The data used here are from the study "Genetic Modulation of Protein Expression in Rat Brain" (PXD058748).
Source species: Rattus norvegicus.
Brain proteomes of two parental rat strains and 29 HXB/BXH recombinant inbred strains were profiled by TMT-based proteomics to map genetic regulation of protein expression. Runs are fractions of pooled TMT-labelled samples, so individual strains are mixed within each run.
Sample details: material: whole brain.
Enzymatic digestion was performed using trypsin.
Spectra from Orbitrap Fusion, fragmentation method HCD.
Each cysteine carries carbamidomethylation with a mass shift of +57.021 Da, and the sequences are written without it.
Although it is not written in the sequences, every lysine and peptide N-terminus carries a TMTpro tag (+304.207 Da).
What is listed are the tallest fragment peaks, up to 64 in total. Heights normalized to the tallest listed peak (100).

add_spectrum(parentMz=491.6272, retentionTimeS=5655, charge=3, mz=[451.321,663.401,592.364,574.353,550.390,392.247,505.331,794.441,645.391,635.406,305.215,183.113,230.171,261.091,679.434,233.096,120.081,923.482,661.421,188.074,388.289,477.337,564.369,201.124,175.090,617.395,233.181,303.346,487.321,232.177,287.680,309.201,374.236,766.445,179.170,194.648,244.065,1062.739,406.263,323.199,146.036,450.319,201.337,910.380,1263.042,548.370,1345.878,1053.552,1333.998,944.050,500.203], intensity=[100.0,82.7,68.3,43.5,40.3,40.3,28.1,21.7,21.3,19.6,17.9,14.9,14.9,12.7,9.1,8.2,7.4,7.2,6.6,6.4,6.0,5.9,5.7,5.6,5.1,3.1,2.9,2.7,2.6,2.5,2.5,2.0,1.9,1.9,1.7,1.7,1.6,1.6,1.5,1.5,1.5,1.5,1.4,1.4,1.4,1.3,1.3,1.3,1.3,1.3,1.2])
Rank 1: SLSAMEVK
Posterior probability: 99%
PTMs: only the fixed ones
Monoisotopic mass: 1471.8565 Da
Mass error: +2.2 ppm
Share of listed intensity explained: 87%
Protein match: Alanine--tRNA ligase, cytoplasmic (Aars1, P50475)
Position in protein: 773-780
Protein's organism: Rattus norvegicus
Precursor neutral mass: 1471.860 Da
Residues whose order the peaks leave open: none
Annotation: 183.113 int(LS-H2O), 201.124 int(LS), 233.096 int(ME-CO), 261.091 int(ME), 305.215 cleaved tag, 392.247 b1, 451.321 y1, 477.337 a2, 487.321 b2-H2O, 505.331 b2, 550.390 y2, 564.369 a3, 574.353 b3-H2O, 592.364 b3, 635.406 a4, 645.391 b4-H2O, 661.421 y3-H2O, 663.401 b4, 679.434 y3, 766.445 a5, 794.441 b5, 923.482 b6